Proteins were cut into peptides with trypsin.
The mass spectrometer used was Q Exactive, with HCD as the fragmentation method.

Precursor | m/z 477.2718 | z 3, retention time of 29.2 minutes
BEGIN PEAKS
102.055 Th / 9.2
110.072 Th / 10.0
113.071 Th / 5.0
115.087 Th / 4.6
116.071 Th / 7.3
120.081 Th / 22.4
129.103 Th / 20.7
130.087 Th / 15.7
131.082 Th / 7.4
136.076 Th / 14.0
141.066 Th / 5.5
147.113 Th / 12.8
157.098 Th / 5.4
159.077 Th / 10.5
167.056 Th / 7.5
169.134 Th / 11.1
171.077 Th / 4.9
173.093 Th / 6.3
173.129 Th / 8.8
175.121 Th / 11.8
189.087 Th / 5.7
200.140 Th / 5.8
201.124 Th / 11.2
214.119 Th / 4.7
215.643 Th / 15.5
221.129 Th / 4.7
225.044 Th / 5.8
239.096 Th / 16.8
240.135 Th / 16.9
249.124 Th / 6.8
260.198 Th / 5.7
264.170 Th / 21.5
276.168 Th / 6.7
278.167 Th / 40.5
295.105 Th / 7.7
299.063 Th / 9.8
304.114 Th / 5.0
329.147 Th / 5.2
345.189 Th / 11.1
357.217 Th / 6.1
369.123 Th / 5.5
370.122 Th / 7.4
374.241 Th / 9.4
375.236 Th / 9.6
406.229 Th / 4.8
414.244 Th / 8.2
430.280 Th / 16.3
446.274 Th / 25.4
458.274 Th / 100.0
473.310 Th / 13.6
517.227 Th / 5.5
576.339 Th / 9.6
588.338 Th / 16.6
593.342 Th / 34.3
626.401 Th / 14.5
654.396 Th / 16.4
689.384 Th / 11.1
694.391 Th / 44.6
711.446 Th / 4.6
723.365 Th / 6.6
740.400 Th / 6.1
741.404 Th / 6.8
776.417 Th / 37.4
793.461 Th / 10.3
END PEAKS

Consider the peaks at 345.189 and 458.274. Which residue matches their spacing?
Observed difference: 113.085. Matching residue: leucine or isoleucine (L/I). Residue mass: 113.084.

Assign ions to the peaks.
147.113 -> y1, 260.198 -> y2, 374.241 -> y3, 473.310 -> y4, 588.338 -> y5, 689.384 -> y6, 776.417 -> y7, 345.189 -> b3, 458.274 -> b4, 278.167 -> b5^2, 654.396 -> b6, 129.103 -> y1-18, 130.087 -> y1-17, 357.217 -> y3-17, 221.129 -> b4-17^2, 430.280 -> a4, 626.401 -> a6, 304.114 -> int(STD), 329.147 -> int(DVN)

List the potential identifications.
SRTIPVSTDVNIK
Confidence: 0.99
Lower-ranked matches: none found
Likely interfering peptide: GTVTFAVTR [z=2] - 159.077 -> b2, 175.121 -> y1, 276.168 -> y2, 375.236 -> y3, 446.274 -> y4, 593.342 -> y5, 694.391 -> y6, 793.461 -> y7